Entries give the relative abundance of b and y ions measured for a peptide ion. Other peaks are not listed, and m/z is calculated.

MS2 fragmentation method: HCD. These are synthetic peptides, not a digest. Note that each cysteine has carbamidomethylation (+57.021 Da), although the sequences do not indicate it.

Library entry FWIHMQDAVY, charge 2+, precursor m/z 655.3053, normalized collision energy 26
-----
1128.530 (0.63) [b9]
1029.461 (1.00) [b8]
976.456 (0.04) [y8]
958.424 (0.16) [b7]
843.397 (0.08) [b6]
715.338 (0.05) [b5]
584.298 (0.04) [b4]
564.768 (0.04) [b9(2+)]
515.234 (0.30) [b8(2+)]
479.716 (0.14) [b7(2+)]
334.155 (0.05) [b2]
281.150 (0.15) [y2]
182.081 (0.60) [y1]
-----

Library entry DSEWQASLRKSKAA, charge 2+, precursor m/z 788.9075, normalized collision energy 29
-----
1245.706 (0.12) [y11]
1201.596 (0.13) [b10]
1073.501 (0.11) [b9]
1059.627 (0.56) [y10]
931.568 (0.84) [y9]
860.531 (0.50) [y8]
773.499 (0.17) [y7]
744.384 (0.60) [b13(2+)]
717.284 (0.08) [b6]
708.865 (1.00) [b12(2+)]
687.878 (0.17) [y12(2+)]
660.415 (0.17) [y6]
646.247 (0.13) [b5]
644.818 (0.12) [b11(2+)]
623.357 (0.77) [y11(2+)]
530.317 (0.16) [y10(2+)]
518.188 (0.30) [b4]
504.314 (0.09) [y5]
376.219 (0.17) [y4]
332.109 (0.52) [b3]
289.187 (0.20) [y3]
203.066 (0.17) [b2]
161.092 (0.04) [y2]
-----

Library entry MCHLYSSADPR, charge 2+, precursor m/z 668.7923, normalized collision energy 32
-----
1065.413 (0.07) [b9]
908.447 (0.05) [y8]
795.363 (0.04) [y7]
792.317 (0.04) [b6]
705.285 (0.08) [b5]
542.221 (0.09) [b4]
429.137 (0.20) [b3]
272.172 (1.00) [y2]
175.119 (0.14) [y1]
-----

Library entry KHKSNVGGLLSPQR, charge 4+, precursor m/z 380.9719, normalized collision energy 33
-----
921.526 (0.07) [b9]
808.442 (0.09) [b8]
751.421 (0.02) [b7]
694.399 (0.02) [b6]
600.346 (0.04) [y5]
595.331 (0.03) [b5]
517.809 (0.05) [b10(2+)]
487.262 (0.38) [y4]
461.267 (0.42) [b9(2+)]
414.240 (0.02) [y8(2+)]
404.725 (0.26) [b8(2+)]
400.230 (1.00) [y3]
394.256 (0.01) [b3]
376.214 (0.15) [b7(2+)]
347.703 (0.02) [b6(2+)]
303.178 (0.28) [y2]
298.169 (0.01) [b5(2+)]
270.152 (0.13) [b8(3+)]
266.161 (0.09) [b2]
244.135 (0.09) [y4(2+)]
232.138 (0.03) [b6(3+)]
200.619 (0.38) [y3(2+)]
175.119 (0.73) [y1]
-----

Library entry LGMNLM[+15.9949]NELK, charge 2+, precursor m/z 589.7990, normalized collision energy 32
-----
1065.507 (1.00) [y9]
1008.485 (0.21) [y8]
877.445 (0.95) [y7]
763.402 (0.48) [y6]
676.316 (0.04) [b6]
650.318 (0.65) [y5]
533.257 (0.04) [y9(2+)]
529.280 (0.07) [b5]
504.746 (0.07) [y8(2+)]
503.282 (0.38) [y4]
439.226 (0.07) [y7(2+)]
416.196 (0.16) [b4]
389.239 (0.11) [y3]
302.153 (0.07) [b3]
260.197 (0.48) [y2]
171.113 (0.32) [b2]
147.113 (0.50) [y1]
-----

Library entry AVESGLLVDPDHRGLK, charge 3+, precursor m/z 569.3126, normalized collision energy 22
-----
822.458 (0.03) [y7]
817.947 (0.02) [y15(2+)]
780.412 (0.01) [b15(2+)]
768.412 (1.00) [y14(2+)]
723.870 (0.01) [b14(2+)]
703.891 (0.33) [y13(2+)]
695.360 (0.01) [b13(2+)]
670.377 (0.01) [b7]
660.375 (0.11) [y12(2+)]
631.864 (0.03) [y11(2+)]
610.378 (0.01) [y5]
575.322 (0.09) [y10(2+)]
557.293 (0.04) [b6]
518.780 (0.05) [y9(2+)]
469.246 (0.02) [y8(2+)]
444.209 (0.01) [b5]
411.733 (0.05) [y7(2+)]
387.187 (0.02) [b4]
305.693 (0.01) [y5(2+)]
300.155 (0.06) [b3]
171.113 (0.26) [b2]
147.113 (0.01) [y1]
-----

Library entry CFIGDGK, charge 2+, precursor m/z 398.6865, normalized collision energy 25
-----
650.260 (0.01) [b6]
636.335 (0.25) [y6]
593.239 (0.05) [b5]
489.267 (1.00) [y5]
478.212 (0.01) [b4]
421.190 (0.11) [b3]
376.183 (0.64) [y4]
319.161 (0.07) [y3]
318.671 (0.01) [y6(2+)]
308.106 (0.42) [b2]
245.137 (0.03) [y5(2+)]
204.134 (0.54) [y2]
147.113 (0.04) [y1]
-----